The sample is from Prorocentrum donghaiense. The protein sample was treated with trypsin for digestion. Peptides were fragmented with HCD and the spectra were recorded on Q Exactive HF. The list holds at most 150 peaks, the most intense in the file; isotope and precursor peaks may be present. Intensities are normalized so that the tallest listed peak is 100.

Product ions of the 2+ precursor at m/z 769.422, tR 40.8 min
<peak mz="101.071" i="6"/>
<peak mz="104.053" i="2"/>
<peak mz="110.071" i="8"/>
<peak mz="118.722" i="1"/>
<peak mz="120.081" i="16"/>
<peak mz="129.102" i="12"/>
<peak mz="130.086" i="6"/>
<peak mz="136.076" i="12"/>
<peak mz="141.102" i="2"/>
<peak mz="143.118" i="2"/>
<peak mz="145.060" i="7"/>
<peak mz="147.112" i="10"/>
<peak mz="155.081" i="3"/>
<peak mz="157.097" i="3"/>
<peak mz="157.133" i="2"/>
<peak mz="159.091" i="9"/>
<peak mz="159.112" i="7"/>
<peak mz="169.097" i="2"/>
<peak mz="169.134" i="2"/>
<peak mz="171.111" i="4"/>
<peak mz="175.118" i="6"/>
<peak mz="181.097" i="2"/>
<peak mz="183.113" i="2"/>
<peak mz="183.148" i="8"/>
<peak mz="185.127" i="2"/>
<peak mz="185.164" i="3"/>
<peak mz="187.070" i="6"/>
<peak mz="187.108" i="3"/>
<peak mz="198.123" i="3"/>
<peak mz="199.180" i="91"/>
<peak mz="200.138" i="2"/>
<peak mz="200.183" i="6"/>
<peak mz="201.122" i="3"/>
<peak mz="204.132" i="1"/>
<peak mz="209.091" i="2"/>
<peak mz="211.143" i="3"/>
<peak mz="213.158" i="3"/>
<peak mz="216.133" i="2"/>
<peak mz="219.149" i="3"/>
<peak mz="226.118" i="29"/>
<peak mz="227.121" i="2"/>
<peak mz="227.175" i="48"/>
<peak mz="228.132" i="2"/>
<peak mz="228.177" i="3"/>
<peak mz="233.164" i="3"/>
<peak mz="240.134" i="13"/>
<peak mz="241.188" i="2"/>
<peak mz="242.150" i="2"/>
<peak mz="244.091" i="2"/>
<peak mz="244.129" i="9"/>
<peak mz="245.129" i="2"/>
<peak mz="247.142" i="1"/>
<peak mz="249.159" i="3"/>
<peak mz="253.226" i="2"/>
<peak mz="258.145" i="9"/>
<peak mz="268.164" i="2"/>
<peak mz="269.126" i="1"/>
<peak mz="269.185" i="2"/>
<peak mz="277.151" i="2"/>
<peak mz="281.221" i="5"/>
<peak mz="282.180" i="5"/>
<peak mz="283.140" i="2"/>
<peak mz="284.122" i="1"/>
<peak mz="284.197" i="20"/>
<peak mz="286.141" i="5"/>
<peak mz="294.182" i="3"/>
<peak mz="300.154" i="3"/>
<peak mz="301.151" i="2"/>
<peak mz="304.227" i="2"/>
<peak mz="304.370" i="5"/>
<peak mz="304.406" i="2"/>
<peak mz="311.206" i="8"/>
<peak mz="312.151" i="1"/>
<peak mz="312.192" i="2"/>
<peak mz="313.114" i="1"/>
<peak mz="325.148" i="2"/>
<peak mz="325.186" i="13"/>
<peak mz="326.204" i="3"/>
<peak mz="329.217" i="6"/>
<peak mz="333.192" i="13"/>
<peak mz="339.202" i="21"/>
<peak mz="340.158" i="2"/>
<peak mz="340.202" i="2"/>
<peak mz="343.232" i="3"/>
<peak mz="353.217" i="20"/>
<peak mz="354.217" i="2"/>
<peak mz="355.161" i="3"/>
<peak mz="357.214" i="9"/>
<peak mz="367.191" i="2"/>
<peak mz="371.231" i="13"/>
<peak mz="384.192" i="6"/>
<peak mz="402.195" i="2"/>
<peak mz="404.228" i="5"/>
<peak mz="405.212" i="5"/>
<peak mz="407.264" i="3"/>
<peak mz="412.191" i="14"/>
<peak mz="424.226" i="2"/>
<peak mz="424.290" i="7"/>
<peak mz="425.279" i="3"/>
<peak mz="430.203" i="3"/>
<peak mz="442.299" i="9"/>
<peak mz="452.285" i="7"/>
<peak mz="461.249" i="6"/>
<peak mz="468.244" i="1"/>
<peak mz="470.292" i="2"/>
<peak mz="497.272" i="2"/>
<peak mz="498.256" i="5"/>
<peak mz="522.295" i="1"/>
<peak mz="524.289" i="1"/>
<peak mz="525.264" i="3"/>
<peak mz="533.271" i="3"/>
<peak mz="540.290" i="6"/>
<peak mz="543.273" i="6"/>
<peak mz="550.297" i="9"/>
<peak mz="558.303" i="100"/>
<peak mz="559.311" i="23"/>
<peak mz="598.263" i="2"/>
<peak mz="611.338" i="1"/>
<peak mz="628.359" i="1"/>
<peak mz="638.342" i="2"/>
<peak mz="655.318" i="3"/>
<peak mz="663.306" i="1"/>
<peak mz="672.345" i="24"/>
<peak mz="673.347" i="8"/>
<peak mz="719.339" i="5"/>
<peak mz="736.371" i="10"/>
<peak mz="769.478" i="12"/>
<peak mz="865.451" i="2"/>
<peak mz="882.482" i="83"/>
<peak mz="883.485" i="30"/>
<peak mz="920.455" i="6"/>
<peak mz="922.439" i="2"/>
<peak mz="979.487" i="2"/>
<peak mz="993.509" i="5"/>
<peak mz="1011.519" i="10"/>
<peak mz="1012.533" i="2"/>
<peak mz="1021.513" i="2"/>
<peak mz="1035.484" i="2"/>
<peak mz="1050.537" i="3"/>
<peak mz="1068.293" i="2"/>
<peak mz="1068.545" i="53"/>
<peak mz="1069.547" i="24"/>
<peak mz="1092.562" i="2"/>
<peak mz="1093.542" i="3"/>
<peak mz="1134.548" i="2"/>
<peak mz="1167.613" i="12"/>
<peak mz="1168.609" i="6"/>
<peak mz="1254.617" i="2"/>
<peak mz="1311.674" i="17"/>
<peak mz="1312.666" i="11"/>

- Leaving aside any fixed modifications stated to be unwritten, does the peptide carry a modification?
  None to report.

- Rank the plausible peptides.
  LLGSVGEPINPGAWK, probability 99%

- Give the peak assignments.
  129.102 y1-18, 130.086 y1-17, 143.118 int. LG-28, 145.060 int. GS, 147.112 y1, 155.081 int. PG, 157.097 int. VG, 159.091 imm W, 159.112 int. SV-28, 169.097 int. SV-18, 171.111 int. LG, 183.148 int. PI-28, 187.070 int. GE, 187.108 int. SV, 199.180 a2, 200.138 int. IN-28, 200.183 a2 iso1, 211.143 int. PI, 226.118 int. PGA, 227.121 int. PGA iso1, 227.175 b2, 228.132 int. IN, 228.177 b2 iso1, 240.134 int. LGS-18, 244.129 int. GSV, 258.145 int. LGS, 269.126 int. NPG, 284.122 int. GEP, 284.197 b3, 286.141 int. VGE, 301.151 int. GSVG, 325.186 int. PIN, 333.192 y2, 343.232 a4, 353.217 b4-18, 354.217 b4-18 iso1, 357.214 int. LGSV, 371.231 b4, 404.228 y3, 442.299 a5, 452.285 b5-18, 461.249 y4, 470.292 b5, 550.297 int. PINPGA, 558.303 y5, 559.311 y5 iso1, 655.318 y6-17, 672.345 y6, 673.347 y6 iso1, 865.451 y8-17, 882.482 y8, 883.485 y8 iso1, 993.509 y9-18, 1011.519 y9, 1050.537 y10-18, 1068.545 y10, 1069.547 y10 iso1, 1167.613 y11, 1168.609 y11 iso1, 1311.674 y13, 1312.666 y13 iso1

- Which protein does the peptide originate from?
  Acetyl-coenzyme A synthetase (PCOR1329_LOCUS39881, A0ABN9TK47, Prorocentrum cordatum), residues 253 to 267.

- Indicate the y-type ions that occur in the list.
  y1, y2, y3, y4, y5, y6, y8, y9, y10, y11 and y13.

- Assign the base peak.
  That peak, m/z 558.303, is y5: the last 5 residues (PGAWK), charge 1+.

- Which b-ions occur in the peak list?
  b2, b3, b4 and b5.